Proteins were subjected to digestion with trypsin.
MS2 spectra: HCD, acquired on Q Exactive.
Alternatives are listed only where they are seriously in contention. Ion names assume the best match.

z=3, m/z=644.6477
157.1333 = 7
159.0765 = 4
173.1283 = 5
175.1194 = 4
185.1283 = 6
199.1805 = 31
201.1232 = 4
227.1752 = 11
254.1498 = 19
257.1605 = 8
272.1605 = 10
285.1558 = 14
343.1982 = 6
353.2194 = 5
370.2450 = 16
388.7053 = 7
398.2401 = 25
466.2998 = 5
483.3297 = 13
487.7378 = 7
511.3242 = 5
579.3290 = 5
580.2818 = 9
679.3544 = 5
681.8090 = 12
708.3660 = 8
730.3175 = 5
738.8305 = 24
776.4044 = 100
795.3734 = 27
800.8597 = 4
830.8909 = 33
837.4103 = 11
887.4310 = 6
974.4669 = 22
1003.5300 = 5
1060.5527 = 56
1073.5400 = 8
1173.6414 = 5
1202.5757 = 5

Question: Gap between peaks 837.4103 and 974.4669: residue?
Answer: The match is histidine (H): gap 137.0566, residue mass 137.0589.

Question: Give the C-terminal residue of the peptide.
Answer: Arginine [R].

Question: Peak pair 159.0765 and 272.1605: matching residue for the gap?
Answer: Subtraction gives 113.0840, which matches the residue mass of leucine or isoleucine (L/I) (113.0841).

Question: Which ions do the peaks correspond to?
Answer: 830.8909 y14(2+); 795.3734 y13(2+); 738.8305 y12(2+); 974.4669 y8; 254.1498 b3-H2O; 681.8090 y11(2+); 837.4103 y7; 272.1605 b3; 1073.5400 y9; 708.3660 y6; 487.7378 y8(2+); 887.4310 y15(2+); 343.1982 b4; 1202.5757 y10; 579.3290 y5; 730.3175 y12-NH3(2+); 159.0765 b2; 175.1194 y1

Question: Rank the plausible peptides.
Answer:
1. ASLALNC[+57.0215]EVHEESVFAR | 99%
Likely also present: ILGGGLPVGAYGGR [z=2] - 227.1752 b2; 398.2401 b5; 511.3242 b6; 580.2818 y6; 679.3544 y7; 776.4044 y8; 1003.5300 y11; 1060.5527 y12; 1173.6414 y13